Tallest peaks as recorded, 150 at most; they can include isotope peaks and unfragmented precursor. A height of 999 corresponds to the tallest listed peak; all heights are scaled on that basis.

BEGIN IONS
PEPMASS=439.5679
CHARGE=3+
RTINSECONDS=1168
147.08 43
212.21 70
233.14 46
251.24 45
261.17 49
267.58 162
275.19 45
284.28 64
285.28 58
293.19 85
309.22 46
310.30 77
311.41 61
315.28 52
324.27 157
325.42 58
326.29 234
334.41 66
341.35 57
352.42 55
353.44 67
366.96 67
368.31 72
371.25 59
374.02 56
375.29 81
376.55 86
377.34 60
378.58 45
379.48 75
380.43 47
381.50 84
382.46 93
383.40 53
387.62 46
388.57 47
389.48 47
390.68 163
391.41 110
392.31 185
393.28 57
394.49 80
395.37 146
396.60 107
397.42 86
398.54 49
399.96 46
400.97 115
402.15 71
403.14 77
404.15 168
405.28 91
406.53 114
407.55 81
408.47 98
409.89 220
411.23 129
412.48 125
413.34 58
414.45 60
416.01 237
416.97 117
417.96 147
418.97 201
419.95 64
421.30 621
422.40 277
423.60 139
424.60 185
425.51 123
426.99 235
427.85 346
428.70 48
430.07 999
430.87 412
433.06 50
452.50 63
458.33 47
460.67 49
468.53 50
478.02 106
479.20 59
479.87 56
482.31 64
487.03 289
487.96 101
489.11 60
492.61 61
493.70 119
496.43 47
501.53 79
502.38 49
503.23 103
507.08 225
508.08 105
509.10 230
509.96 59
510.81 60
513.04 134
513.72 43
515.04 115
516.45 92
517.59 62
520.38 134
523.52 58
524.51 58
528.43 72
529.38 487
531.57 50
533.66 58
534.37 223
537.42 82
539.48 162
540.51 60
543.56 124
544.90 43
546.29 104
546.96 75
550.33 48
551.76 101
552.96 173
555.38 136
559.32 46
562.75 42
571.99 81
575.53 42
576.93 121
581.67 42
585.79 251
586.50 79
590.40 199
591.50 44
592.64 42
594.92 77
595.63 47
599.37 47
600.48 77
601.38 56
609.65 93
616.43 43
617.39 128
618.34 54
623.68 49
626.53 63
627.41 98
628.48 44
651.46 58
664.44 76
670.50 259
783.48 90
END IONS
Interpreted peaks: 539.48 (y5), 670.50 (y6 +M), 783.48 (y7 +L), 392.31 (y7++), 590.40 (y11++), 326.29 (b3 +HST), 534.37 (b5 +AH), 324.27 (b6++ +L), 529.38 (b10++), 540.51 (y5 iso1)
Plausible peptides:
- HSTAHLMAHAIK | very strong, 99%
Mods: none | Calculated mass: 1315.6819 Da | Cleavages seen: 6 of 11 | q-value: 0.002 | Protein match: Threonine--tRNA ligase (thrS, A6QHL6) | Residues: 75-86 | Order taken from the database: S2-T3, A4-H5, A8-A10, I11-K12

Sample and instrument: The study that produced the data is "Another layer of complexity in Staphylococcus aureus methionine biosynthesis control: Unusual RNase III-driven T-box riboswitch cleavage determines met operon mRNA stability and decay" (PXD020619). Taxon: Staphylococcus aureus subsp. aureus str. Newman. Digested with trypsin. For these spectra the fragmentation method was CID. The fragment scans are low resolution (about ±0.5 m/z).